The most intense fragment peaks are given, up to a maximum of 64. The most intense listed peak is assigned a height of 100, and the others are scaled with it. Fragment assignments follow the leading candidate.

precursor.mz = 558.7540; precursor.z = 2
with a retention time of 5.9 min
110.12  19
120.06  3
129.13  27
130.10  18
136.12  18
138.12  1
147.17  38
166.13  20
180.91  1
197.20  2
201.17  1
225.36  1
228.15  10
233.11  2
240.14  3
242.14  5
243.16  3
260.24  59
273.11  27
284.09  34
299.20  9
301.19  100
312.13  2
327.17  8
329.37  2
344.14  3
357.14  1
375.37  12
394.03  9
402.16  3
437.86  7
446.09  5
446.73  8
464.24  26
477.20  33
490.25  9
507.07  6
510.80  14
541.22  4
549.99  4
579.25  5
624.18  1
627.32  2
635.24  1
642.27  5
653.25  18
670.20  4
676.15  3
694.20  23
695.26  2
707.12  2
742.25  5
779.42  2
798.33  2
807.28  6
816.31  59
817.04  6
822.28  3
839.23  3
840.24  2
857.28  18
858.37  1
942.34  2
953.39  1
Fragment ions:
y1 +K 147.17
y2 +L 260.24
y3 +D 375.37
y4 +D 490.25
y5 +Y 653.25
y5^2 327.17
y6 +Y 816.31
y7^2 +H 477.20
b2 +YH 301.19
b3 +Y 464.24
b4 +Y 627.32
b5 +D 742.25
b6 +D 857.28
y1-H2O 129.13
y2-H2O 242.14
y6-H2O 798.33
b3-H2O 446.09
a2 273.11
precursor-H2O^2 549.99
imm. H 110.12
b6+i 858.37
What it could be:
1. YHYYDDLK [near certain]
Modifications: none
Intensity explained: 65%
Backbone bonds with an ion: 7 of 7
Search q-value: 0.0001

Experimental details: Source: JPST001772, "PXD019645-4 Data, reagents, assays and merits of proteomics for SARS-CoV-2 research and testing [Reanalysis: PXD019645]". The peptides result from digestion with trypsin. Tandem mass spectra were obtained on Orbitrap Fusion Lumos. MS2 resolution: low (0.5 m/z tolerance).